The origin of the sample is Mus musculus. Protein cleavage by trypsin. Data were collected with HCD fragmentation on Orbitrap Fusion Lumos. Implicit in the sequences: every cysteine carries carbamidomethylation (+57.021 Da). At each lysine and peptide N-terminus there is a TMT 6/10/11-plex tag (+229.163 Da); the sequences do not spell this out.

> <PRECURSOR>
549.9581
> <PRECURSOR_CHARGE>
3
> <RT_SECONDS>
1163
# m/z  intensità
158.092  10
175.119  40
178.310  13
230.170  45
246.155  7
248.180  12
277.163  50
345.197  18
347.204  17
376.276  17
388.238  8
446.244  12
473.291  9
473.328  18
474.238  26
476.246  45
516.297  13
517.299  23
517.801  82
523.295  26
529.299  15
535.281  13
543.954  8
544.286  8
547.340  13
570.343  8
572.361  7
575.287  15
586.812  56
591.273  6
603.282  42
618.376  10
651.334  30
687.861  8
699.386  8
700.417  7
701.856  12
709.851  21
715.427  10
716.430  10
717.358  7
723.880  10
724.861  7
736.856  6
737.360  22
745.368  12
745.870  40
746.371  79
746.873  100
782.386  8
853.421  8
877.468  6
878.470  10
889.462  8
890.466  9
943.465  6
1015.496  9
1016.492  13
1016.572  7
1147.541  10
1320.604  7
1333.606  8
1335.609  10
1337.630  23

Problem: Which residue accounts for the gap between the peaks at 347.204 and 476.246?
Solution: The distance between the peaks is 129.042, which fits the residue mass of glutamate (E), 129.043.

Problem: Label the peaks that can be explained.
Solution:
- 175.119: y1
- 246.155: y2
- 347.204: y3
- 476.246: y4
- 591.273: y5
- 523.295: y7 2+
- 345.197: b1
- 474.238: b2
- 603.282: b3
- 529.299: b5 2+
- 586.812: b6 2+
- 651.334: b7 2+
- 701.856: b8 2+
- 158.092: y1-NH3
- 446.244: a2
- 575.287: a3
- 543.954: prec-H2O 3+
- 544.286: prec-NH3 3+
- 570.343: int. PKD
- 699.386: int. EPKD
- 230.170: whole tag

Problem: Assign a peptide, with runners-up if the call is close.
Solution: DEEPKDETAR
Estimated confidence: near certain